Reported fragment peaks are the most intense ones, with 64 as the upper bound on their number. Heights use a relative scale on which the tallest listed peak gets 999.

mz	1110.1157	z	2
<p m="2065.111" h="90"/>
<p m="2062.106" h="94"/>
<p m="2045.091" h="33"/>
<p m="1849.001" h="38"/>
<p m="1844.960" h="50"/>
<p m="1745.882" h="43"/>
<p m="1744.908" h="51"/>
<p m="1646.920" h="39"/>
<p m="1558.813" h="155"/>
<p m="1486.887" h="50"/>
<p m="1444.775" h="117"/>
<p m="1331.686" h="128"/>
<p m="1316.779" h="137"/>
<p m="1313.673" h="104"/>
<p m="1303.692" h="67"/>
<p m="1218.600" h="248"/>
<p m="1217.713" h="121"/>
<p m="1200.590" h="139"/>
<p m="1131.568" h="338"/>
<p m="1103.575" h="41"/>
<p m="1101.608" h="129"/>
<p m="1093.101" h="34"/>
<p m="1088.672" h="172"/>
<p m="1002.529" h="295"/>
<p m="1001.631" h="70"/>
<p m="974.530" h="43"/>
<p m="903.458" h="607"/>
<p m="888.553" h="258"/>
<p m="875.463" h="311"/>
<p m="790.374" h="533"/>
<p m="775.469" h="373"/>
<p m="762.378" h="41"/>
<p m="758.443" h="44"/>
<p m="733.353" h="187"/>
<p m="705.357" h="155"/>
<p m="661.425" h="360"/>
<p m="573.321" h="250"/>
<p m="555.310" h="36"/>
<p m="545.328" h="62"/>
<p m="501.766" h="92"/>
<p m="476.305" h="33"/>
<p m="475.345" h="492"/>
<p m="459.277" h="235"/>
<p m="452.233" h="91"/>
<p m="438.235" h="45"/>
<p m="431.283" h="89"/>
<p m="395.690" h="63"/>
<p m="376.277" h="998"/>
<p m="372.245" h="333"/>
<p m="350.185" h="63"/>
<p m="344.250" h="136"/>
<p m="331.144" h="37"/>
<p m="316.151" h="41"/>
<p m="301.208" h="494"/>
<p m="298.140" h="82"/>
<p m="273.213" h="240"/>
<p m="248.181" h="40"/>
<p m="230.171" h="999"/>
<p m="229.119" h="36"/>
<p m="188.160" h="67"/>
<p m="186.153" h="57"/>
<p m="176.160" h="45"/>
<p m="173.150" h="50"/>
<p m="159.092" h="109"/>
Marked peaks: 376.277 = y1 +K[+229.1629], 475.345 = y2 +V, 661.425 = y3 +W, 775.469 = y4 +N, 888.553 = y5 +L, 1001.631 = y6 +I, 1088.672 = y7 +S, 1217.713 = y8 +E, 1316.779 = y9 +V, 1486.887 = y11 +GI, 1646.920 = y12 +C[+57.0215], 301.208 = b1 +[+229.1629]-A, 372.245 = b2 +A, 459.277 = b3 +S, 573.321 = b4 +N, 733.353 = b5 +C[+57.0215], 790.374 = b6 +G, 903.458 = b7 +I, 1002.529 = b8 +V, 1131.568 = b9 +E, 1218.600 = b10 +S, 1331.686 = b11 +I, 1444.775 = b12 +L, 1558.813 = b13 +N, 1744.908 = b14 +W, 758.443 = y4-NH3, 555.310 = b4-H2O, 1200.590 = b10-H2O, 1313.673 = b11-H2O, 273.213 = a1, 344.250 = a2, 431.283 = a3, 545.328 = a4, 705.357 = a5, 762.378 = a6, 875.463 = a7, 974.530 = a8, 1103.575 = a9, 1303.692 = a11, 1101.608 = parent-NH3++, 229.119 = int. VE, 298.140 = int. VES-H2O, 316.151 = int. VES, 331.144 = int. C[+57.0215]GI, 159.092 = W immonium, 230.171 = tag ion
Proposed peptide: [+229.1629]-AASNC[+57.0215]GIVESILNWVK[+229.1629] [99%]
Chemical formula: C93[13C]8H165N23[15N]2O28S
Monoisotopic mass: 2218.2186 Da
Cleavages seen: 15 of 15
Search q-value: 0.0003
Source protein: DNA topoisomerase 2-beta (TOP2B, Q02880)
Residues: 422-437
Species: Homo sapiens
Measured neutral mass: 2218.217 Da
Stretches of unproven order: none

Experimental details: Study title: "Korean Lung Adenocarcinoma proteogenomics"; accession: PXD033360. Biological source: Homo sapiens. Proteins were digested with trypsin. Acquired on Q Exactive with HCD.